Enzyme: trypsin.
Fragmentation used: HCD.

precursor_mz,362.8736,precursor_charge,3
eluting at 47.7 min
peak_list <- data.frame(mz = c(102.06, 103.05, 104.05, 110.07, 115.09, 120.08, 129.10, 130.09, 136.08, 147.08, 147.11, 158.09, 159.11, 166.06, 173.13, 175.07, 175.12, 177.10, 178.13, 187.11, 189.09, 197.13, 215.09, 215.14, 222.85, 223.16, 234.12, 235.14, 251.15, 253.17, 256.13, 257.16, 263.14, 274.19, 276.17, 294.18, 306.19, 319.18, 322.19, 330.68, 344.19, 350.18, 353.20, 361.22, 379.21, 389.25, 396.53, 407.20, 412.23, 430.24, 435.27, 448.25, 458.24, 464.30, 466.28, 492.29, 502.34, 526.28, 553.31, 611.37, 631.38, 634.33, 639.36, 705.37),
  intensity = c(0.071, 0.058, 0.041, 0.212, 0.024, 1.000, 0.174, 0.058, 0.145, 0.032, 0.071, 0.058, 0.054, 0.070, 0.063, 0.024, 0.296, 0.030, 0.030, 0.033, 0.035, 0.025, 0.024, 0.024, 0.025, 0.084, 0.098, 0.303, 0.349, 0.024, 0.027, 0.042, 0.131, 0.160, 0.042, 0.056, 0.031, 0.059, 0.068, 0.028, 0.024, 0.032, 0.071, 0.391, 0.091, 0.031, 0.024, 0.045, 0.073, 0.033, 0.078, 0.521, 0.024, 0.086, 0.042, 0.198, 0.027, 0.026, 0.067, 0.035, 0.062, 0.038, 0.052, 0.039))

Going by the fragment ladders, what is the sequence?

The neutral mass calculated from the precursor m/z 362.8736 and charge 3+ is 1085.599 Da.

Take water plus a proton (19.018) as the start and read the y series from the C-terminus:
y1 175.12: +156.10 = R
y2 274.19: +99.07 = V
y3 361.22: +87.03 = S
y4 448.25: +87.03 = S
Last y ion to whole peptide (MH+): 638.36 = residues not identified by this step

The b series goes from the N-terminus, and its starting value is a proton (1.007):
b2 251.15: +250.14 = a gap that could be H + L/I
b4 435.27: +184.12 = a gap that could be A + L/I
b5 492.29: +57.02 = G
b6 639.36: +147.07 = F

From these steps alone: <gap 250.14><gap 184.12>GFSSVR.

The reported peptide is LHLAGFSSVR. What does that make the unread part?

The gap of 250.14 is LH, calculated 250.143.
The gap of 184.12 is LA, calculated 184.121.
The whole peptide comes to 1085.598 Da, against 1085.599 measured.

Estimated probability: 0.99
Peaks accounted for: 120.08 is imm F; 448.25 is y4; 361.22 is y3; 251.15 is b2; 175.12 is y1; 110.07 is imm H; 492.29 is b5; 274.19 is y2; 379.21 is internal HLAG; 464.30 is a5; 223.16 is a2; 435.27 is b4; 322.19 is internal HLA; 158.09 is y1-NH3; 159.11 is internal SV-CO; 639.36 is b6; 257.16 is y2-NH3; 705.37 is y7-H2O; 634.33 is y6-H2O; 611.37 is a6; 187.11 is internal SV; 430.24 is y4-H2O; 147.08 is internal SS-CO; 175.07 is internal SS; 344.19 is y3-NH3